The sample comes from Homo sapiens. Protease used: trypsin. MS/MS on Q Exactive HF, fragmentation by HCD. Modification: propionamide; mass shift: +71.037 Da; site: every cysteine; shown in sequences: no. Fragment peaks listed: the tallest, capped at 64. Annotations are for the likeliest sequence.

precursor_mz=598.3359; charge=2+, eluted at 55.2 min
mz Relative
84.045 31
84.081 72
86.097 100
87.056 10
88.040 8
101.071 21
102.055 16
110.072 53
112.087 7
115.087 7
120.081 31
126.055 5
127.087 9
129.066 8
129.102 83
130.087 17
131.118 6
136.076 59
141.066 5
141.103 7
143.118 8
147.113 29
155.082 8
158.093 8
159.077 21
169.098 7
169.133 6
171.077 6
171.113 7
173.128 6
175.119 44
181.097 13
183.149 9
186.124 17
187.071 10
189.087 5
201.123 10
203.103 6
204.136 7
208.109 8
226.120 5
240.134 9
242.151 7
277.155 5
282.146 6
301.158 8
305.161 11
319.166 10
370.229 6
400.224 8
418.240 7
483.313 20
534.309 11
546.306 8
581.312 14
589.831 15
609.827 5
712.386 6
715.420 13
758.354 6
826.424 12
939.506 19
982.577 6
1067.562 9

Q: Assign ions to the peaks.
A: 175.119 y1+ +R, 712.386 y5+, 826.424 y6+ +N, 939.506 y7+ +I, 1067.562 y8+ +Q, 158.093 y1-NH3+, 240.134 b2-NH3+, 581.312 b5-NH3+, 589.831 precursor-NH3++, 84.045 imm. Q-NH3, 84.081 imm. K-NH3, 86.097 imm. L/I, 87.056 imm. N, 101.071 imm. Q, 112.087 imm. R-NH3, 120.081 imm. F, 136.076 imm. Y

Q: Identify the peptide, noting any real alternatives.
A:
  KQINNIFYR, high

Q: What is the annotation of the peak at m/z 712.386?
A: What appears at m/z 712.386 is y5+, namely the last 5 residues (NIFYR), charge 1+.